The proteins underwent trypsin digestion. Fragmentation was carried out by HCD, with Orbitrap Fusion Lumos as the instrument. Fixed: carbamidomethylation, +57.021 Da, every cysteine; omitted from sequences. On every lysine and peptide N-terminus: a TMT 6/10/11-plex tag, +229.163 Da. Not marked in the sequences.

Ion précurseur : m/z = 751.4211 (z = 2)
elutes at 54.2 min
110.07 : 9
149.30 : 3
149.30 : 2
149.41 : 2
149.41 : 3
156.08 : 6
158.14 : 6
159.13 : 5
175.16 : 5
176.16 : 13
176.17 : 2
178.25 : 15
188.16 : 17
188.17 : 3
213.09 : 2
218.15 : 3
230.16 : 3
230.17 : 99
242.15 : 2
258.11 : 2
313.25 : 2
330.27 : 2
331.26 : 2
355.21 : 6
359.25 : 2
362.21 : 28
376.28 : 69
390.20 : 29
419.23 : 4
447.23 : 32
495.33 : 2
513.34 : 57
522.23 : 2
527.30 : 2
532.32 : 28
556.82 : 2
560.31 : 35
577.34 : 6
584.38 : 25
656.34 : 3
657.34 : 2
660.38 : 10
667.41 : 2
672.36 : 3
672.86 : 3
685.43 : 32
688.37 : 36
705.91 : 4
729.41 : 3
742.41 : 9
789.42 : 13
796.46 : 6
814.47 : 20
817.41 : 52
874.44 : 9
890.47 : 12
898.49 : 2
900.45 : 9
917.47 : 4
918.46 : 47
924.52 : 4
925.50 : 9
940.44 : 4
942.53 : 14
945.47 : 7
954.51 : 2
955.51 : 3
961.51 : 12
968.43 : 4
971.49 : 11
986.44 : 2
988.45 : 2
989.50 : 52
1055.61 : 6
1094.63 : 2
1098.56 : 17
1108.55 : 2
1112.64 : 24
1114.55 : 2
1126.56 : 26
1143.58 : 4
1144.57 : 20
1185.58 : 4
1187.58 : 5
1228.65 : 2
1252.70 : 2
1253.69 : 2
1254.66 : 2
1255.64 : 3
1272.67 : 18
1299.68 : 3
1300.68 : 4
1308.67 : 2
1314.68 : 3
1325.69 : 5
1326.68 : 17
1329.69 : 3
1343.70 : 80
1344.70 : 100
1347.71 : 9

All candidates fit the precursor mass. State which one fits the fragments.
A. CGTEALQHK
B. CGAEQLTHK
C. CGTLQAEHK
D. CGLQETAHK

Candidate D. Totals of matched b and y ions: 9 for A, 9 for B, 10 for C and 17 for D.

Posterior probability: 99%
Interpreted peaks:
110.07	imm(H)
230.17	cleaved tag
242.15	int(LQ)
258.11	int(QE)
359.25	y(1)-17
362.21	a(1)
376.28	y(1)
390.20	b(1)
419.23	a(2)
447.23	b(2)
495.33	y(2)-18
513.34	y(2)
532.32	a(3)
556.82	y(8)^2
560.31	b(3)
584.38	y(3)
660.38	a(4)
667.41	y(4)-18
685.43	y(4)
688.37	b(4)
742.41	precursor-18^2
789.42	a(5)
796.46	y(5)-18
814.47	y(5)
817.41	b(5)
890.47	a(6)
900.45	b(6)-18
918.46	b(6)
924.52	y(6)-18
925.50	y(6)-17
942.53	y(6)
961.51	a(7)
971.49	b(7)-18
989.50	b(7)
1055.61	y(7)
1094.63	y(8)-18
1098.56	a(8)
1108.55	b(8)-18
1112.64	y(8)
1126.56	b(8)